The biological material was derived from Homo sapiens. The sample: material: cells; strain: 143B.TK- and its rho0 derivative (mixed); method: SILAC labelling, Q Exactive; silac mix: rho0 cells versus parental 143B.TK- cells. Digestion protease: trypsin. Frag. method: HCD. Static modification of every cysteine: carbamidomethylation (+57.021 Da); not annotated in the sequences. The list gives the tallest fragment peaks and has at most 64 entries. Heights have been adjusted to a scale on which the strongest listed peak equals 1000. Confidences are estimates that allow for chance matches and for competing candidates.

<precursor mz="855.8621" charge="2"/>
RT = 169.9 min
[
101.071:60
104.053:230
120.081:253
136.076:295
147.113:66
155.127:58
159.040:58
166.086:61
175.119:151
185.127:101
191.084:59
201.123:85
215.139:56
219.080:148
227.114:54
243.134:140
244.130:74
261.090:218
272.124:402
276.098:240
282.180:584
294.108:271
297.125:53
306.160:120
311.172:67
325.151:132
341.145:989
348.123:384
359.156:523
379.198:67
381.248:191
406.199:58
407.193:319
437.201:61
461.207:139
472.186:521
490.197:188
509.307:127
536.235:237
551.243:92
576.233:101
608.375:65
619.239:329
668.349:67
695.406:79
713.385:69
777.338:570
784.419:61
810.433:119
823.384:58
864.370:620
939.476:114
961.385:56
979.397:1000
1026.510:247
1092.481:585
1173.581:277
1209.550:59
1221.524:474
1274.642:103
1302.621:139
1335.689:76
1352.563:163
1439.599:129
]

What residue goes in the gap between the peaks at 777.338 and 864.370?
A difference of 87.032 is observed; it matches serine (S), residue mass 87.032.

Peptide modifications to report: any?
Reportable modification: yes; carbamylation on the N-terminus.

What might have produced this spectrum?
{"[Carbamyl]-DISMEIDSPENMMR": "99%"}

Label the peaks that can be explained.
175.12 y1 +R
306.16 y2 +M
437.20 y3 +M
551.24 y4 +N
777.34 y6 +PE
864.37 y7 +S
979.40 y8 +D
1092.48 y9 +I
1221.52 y10 +E
1352.56 y11 +M
1439.60 y12 +S
159.04 b1 +[Carbamyl]-D
272.12 b2 +I
359.16 b3 +S
490.20 b4 +M
619.24 b5 +E
961.39 y8-18
341.15 b3-18
472.19 b4-18
244.13 a2
191.08 int SM-28
201.12 int IS
215.14 int EI-28
219.08 int SM
243.13 int EI
261.09 int ME
348.12 int SME
461.21 int ISME
104.05 imm M

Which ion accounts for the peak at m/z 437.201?
The peak at m/z 437.201 belongs to y3, i.e. the last 3 residues (MMR), charge 1+.

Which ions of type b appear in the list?
b1, b2, b3, b4 and b5.

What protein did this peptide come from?
Coiled-coil domain-containing protein 6 (CCDC6, Q16204), residues 247 to 260.